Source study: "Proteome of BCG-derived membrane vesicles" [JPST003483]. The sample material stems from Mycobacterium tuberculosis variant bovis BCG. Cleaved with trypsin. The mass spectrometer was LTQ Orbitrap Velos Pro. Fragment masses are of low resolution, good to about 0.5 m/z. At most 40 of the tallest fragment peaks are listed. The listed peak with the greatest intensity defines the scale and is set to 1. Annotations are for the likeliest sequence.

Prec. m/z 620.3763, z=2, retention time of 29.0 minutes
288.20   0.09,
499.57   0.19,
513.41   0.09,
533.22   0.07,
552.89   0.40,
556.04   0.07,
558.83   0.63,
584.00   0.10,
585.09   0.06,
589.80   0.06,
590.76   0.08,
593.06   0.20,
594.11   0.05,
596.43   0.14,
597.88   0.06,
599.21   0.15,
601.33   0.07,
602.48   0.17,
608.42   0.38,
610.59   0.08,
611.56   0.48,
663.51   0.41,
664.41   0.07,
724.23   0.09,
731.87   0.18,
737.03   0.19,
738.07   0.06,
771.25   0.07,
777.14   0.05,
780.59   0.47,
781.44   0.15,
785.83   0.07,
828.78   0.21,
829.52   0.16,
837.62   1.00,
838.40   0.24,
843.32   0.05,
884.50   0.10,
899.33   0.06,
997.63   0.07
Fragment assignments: y9 (884.50); y10 +I (997.63); y10^2 (499.57); y11^2 +I (556.04); p-18^2 (611.56)
Matches: {"EIISGRPIGLGK": "50%"}